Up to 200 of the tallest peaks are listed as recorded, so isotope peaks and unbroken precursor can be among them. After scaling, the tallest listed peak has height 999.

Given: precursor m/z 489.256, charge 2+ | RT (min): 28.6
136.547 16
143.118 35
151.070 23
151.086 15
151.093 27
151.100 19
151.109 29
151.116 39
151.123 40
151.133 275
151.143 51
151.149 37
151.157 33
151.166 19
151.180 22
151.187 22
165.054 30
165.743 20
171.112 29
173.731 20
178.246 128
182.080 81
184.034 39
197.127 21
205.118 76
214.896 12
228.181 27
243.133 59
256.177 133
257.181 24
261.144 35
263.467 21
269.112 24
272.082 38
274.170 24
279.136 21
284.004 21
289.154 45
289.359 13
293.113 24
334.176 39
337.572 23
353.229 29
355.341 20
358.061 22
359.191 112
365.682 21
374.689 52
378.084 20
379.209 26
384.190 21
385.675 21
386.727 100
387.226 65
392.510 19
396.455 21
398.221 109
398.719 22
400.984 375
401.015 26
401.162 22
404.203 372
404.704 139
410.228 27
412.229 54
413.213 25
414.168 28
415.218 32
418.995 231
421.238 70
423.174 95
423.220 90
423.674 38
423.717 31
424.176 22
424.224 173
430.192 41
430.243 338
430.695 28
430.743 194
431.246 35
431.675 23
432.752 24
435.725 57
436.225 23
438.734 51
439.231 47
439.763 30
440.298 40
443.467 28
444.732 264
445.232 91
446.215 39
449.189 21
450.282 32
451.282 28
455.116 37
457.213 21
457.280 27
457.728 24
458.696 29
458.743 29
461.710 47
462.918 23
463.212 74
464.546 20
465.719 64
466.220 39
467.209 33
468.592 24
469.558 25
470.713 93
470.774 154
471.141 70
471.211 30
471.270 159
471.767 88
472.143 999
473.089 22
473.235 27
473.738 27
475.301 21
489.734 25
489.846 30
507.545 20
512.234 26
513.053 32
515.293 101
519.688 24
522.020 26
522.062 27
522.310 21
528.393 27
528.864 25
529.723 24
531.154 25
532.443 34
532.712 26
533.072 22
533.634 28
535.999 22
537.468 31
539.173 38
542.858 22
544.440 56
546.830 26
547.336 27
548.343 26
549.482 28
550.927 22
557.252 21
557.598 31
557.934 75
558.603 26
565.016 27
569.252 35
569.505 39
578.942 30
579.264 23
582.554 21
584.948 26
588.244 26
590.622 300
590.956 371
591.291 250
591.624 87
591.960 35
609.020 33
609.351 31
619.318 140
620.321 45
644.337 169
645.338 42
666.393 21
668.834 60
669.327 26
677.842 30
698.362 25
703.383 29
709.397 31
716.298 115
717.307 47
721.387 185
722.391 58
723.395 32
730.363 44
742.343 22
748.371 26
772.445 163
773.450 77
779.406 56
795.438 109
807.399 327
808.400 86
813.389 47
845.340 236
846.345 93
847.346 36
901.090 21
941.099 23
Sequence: GLYERPTAA
Estimated probability: 99%
Calculated mass: 976.4978 Da
Intensity explained: 17%
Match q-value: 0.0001
Protein match: Zinc finger protein Gfi-1 (GFI1, Q99684)
Location: 209-217
Protein's organism: Homo sapiens
Residues the ladder does not order: G1-L2, P6-A8
Peak labels: 143.12 = a2; 171.11 = b2; 334.18 = b3; 359.19 = y4; 404.20 = y7^2+; 404.70 = y7^2+ isotope; 435.73 = b8-H2O^2+; 436.23 = b8-H2O^2+ isotope; 444.73 = b8^2+; 445.23 = b8^2+ isotope; 515.29 = y5; 619.32 = b5; 620.32 = b5 isotope; 644.34 = y6; 645.34 = y6 isotope; 698.36 = b6-H2O; 807.40 = y7; 808.40 = y7 isotope

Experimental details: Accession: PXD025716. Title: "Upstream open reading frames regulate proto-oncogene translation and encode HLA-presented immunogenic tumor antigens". Sample from Homo sapiens. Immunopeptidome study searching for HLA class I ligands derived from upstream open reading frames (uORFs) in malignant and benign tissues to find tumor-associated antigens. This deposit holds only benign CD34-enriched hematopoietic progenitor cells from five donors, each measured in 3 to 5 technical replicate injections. Sample details: material: CD34-enriched hematopoietic progenitor cells from mobilized blood; clinical group: benign (no hematological malignancy); extract: HLA class I peptides (W6/32 immunoaffinity); method: nano-LC-MS/MS, Orbitrap Fusion Lumos, CID, positive. Digestion: none; peptides measured without protease treatment. Fragmentation was carried out by CID.